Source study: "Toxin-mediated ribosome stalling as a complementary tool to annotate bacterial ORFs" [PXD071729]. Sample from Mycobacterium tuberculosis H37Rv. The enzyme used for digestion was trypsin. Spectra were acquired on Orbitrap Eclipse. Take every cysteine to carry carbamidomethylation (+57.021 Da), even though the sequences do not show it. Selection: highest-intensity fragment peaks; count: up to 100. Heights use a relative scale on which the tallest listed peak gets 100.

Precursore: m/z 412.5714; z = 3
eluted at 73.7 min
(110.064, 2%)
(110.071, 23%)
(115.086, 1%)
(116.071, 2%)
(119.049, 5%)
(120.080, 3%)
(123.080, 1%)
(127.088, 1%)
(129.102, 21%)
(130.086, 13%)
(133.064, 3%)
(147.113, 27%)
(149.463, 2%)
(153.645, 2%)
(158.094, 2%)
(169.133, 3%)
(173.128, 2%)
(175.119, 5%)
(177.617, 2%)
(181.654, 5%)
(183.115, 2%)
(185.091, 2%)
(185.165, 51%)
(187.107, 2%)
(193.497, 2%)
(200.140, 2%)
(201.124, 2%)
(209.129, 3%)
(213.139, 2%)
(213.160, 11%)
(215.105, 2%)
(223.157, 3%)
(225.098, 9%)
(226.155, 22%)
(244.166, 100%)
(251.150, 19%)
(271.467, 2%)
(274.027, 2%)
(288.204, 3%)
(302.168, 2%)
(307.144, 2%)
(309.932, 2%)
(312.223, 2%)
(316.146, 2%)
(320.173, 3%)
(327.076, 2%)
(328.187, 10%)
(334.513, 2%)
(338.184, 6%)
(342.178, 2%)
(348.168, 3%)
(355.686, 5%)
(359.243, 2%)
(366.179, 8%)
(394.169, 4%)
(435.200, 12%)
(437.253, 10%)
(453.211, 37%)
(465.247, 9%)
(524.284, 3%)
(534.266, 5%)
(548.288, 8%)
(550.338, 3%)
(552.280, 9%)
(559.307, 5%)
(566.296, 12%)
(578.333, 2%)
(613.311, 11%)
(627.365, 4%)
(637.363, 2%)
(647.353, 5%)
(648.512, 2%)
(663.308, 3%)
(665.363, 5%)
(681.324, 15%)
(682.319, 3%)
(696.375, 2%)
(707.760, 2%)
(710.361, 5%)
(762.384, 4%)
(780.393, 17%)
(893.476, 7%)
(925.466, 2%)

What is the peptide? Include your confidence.
  VLVDLHSIDPK, probability 98%

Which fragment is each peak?
110.071 [Imm-H], 129.102 [y1-H2O], 130.086 [y1-NH3], 147.113 [y1], 185.165 [a2], 213.160 [b2], 226.155 [y2-H2O], 244.166 [y2], 312.223 [b3], 320.173 [int LHS-H2O], 328.187 [int LVD], 338.184 [int LHS], 366.179 [int DLH], 453.211 [int DLHS], 465.247 [int VDLH], 559.307 [y5], 696.375 [y6]